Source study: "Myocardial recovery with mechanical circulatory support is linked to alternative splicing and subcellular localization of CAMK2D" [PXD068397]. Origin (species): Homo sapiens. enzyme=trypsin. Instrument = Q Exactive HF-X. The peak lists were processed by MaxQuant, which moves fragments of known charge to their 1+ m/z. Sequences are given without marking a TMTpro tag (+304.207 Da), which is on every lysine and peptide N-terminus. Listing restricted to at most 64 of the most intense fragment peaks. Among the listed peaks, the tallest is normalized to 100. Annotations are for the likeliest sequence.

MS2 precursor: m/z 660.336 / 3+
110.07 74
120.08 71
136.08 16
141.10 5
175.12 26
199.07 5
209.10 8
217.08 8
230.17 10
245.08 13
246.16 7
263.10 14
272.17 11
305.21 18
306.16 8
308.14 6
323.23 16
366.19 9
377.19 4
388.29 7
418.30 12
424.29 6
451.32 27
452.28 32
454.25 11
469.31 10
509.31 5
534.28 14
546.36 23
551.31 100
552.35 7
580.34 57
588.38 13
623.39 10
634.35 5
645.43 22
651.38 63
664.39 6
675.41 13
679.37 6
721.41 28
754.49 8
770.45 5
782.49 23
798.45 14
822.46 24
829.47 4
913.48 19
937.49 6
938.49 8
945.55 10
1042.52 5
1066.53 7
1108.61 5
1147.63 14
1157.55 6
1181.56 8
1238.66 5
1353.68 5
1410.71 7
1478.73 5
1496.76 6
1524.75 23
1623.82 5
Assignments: 175.12: y1, 246.16: y2, 454.25: y4, 551.31: y5, 664.39: y6, 721.41: y7, 822.46: y8, 937.49: y9, 1066.53: y10, 1181.56: y11, 452.28: b1, 580.34: b2, 651.38: b3, 798.45: b4, 913.48: b5, 1042.52: b6, 1157.55: b7, 366.19: y3-NH3, 534.28: y5-NH3, 634.35: b3-NH3, 424.29: a1, 552.35: a2, 623.39: a3, 770.45: a4, 199.07: DT-H2O internal, 209.10: AH internal, 217.08: DT internal, 245.08: DE internal, 263.10: FD internal, 306.16: PAH internal, 377.19: PAHA internal, 110.07: imm(H), 120.08: imm(F), 305.21: intact tag
Match: FQAFDEDTGLPAHAR (high, 99%)
Chemical formula: C82[13C]7H132N22[15N]2O27
Matched intensity: 68%
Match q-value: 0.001
Measured neutral mass: 1977.986 Da
Peptide ends: one end was not made by the enzyme
Stretches of unproven order: A12-H13